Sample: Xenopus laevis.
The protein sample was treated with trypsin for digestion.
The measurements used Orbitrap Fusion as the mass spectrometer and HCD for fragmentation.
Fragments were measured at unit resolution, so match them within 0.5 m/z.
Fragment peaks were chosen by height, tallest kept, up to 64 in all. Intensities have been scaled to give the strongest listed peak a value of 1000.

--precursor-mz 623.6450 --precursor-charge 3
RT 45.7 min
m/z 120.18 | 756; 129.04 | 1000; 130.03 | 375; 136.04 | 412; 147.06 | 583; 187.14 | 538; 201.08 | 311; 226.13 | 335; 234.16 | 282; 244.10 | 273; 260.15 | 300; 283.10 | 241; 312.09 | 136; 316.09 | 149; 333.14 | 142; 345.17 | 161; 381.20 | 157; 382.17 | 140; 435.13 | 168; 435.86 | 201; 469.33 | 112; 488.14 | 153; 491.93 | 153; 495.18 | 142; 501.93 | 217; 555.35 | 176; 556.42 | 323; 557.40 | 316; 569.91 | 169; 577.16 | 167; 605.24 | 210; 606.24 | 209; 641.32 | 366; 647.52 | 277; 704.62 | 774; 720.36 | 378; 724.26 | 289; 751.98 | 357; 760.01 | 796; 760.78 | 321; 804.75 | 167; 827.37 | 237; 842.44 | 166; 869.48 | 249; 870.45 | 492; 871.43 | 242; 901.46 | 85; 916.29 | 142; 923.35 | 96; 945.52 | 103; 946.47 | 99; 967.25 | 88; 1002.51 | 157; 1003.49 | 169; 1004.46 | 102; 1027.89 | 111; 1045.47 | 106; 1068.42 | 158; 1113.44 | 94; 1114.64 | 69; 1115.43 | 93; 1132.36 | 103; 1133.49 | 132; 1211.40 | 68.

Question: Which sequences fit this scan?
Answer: EGFQNYQGPKPLEFSK
Reliability: near certain

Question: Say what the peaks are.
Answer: immonium F at 120.18, y1-18 at 129.04, immonium Y at 136.04, y1 at 147.06, b2 at 187.14, y2 at 234.16, b3-18 or y8(3+) at 316.09, y3 at 381.20, y9(2+) at 501.93, y5-18 at 605.24, y11(2+) at 647.52, y12(2+) at 704.62, y6 at 720.36, y15(2+) at 870.45, y8 at 945.52, y9 at 1002.51

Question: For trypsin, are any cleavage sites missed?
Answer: It has none.

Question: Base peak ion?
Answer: m/z 129.04 is identified as y1-18, representing the last residue (K), charge 1+ after loss of water.

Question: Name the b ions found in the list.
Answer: b2.